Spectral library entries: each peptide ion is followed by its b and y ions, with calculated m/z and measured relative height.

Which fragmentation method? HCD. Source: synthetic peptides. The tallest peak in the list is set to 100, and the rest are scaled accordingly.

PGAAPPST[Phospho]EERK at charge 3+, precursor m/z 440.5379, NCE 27
```text
  147.113,2 (y1)
  152.111,1 (y2(2+))
  155.081,14 (b2)
  226.119,13 (b3)
  281.153,4 (y4(2+))
  297.156,69 (b4)
  303.214,5 (y2)
  394.208,100 (b5)
  432.257,10 (y3)
  512.229,58 (y8(2+))
  547.748,6 (y9(2+))
  561.299,10 (y4)
  578.293,4 (b7)
  583.266,3 (y10(2+))
  611.777,14 (y11(2+))
  742.313,1 (y5)
  829.345,3 (y6)
  926.398,6 (y7)
  1023.451,2 (y8)
```

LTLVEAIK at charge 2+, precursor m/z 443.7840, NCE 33
```text
  147.113,30 (y1)
  215.139,44 (b2)
  260.197,23 (y2)
  331.234,33 (y3)
  336.718,2 (y6(2+))
  460.277,45 (y4)
  559.345,64 (y5)
  627.371,3 (b6)
  672.429,100 (y6)
  773.477,66 (y7)
```

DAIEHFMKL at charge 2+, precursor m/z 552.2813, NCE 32
```text
  132.102,36 (y1)
  187.071,62 (b2)
  260.197,67 (y2)
  300.155,21 (b3)
  338.186,12 (y5(2+))
  391.237,21 (y3)
  402.707,15 (y6(2+))
  459.249,32 (y7(2+))
  494.768,18 (y8(2+))
  538.306,28 (y4)
  566.257,61 (b5)
  675.365,58 (y5)
  713.325,100 (b6)
  804.407,68 (y6)
  844.366,47 (b7)
  917.491,30 (y7)
  972.461,6 (b8)
```

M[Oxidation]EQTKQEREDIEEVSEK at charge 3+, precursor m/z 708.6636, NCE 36
```text
  147.113,91 (y1)
  276.155,36 (y2)
  277.085,29 (b2)
  363.187,100 (y3)
  405.144,26 (b3)
  462.256,37 (y4)
  506.192,8 (b4)
  524.248,1 (b8(2+))
  588.769,1 (b9(2+))
  591.298,19 (y5)
  617.302,14 (y10(2+))
  634.286,2 (b5)
  646.283,32 (b10(2+))
  681.823,19 (y11(2+))
  702.825,13 (b11(2+))
  720.341,18 (y6)
  745.852,44 (y12(2+))
  762.345,3 (b6)
  767.346,31 (b12(2+))
  809.900,39 (y13(2+))
  831.867,45 (b13(2+))
  833.425,22 (y7)
  860.423,70 (y14(2+))
  881.402,10 (b14(2+))
  891.388,2 (b7)
  924.453,44 (y15(2+))
  948.452,9 (y8)
  988.974,15 (y16(2+))
  1291.558,2 (b10)
```

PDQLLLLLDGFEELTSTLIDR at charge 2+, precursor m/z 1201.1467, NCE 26
```text
  175.119,11 (y1)
  213.087,3 (b2)
  290.146,8 (y2)
  341.146,50 (b3)
  403.230,13 (y3)
  454.230,47 (b4)
  516.314,11 (y4)
  567.314,69 (b5)
  617.362,3 (y5)
  680.398,92 (b6)
  704.394,19 (y6)
  793.482,84 (b7)
  805.441,22 (y7)
  906.566,29 (b8)
  918.525,17 (y8)
  1021.593,30 (b9)
  1047.568,17 (y9)
  1078.614,3 (b10)
  1176.611,27 (y10)
  1225.683,4 (b11)
  1323.679,16 (y11)
  1354.725,5 (b12)
  1380.701,84 (y12)
  1495.728,100 (y13)
  1596.852,4 (b14)
  1608.812,91 (y14)
  1721.896,70 (y15)
  1834.980,40 (y16)
  1948.064,15 (y17)
```